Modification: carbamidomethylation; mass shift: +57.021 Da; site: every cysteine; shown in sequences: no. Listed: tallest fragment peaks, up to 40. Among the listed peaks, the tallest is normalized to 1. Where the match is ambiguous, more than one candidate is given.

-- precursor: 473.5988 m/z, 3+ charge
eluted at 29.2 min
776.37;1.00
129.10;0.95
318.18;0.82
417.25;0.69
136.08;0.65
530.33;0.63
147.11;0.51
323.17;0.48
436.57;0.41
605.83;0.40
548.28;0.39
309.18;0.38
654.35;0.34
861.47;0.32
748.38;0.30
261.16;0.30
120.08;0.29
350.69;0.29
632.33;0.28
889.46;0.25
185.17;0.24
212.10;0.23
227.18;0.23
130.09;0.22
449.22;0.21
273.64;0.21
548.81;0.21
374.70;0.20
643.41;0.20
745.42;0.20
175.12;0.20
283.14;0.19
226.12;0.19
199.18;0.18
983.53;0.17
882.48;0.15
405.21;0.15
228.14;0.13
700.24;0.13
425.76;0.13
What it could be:
* YERVPMILVGNK (almost certain)
Modifications: none
Molecular formula: C64H107N17O17S
Monoisotopic mass: 1417.7752 Da
Error: -0.4 ppm
Explained intensity: 62%
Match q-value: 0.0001
Organism: Homo sapiens
Observed mass: 1417.775 Da
Fragment annotation: 129.10 = y1-H2O, 130.09 = y1-NH3, 136.08 = imm Y, 147.11 = y1, 199.18 = internal-IL-CO, 227.18 = internal-IL, 261.16 = y2, 318.18 = y3, 323.17 = b5^2+, 417.25 = y4, 449.22 = b3, 530.33 = y5, 548.28 = b4, 643.41 = y6, 748.38 = a6, 776.37 = b6, 861.47 = a7, 889.46 = b7
Likely also present: LPNLTHLNLSGNK (3+, m/z 474.27): 405.21 = y4, 632.33 = y6, 745.42 = y7, 882.48 = y8, 983.53 = y9

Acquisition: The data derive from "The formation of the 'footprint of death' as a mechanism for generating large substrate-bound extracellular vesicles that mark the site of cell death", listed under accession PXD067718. Taxon: Homo sapiens. Protein cleavage by trypsin. Acquisition details: instrument Orbitrap Eclipse, fragmentation HCD.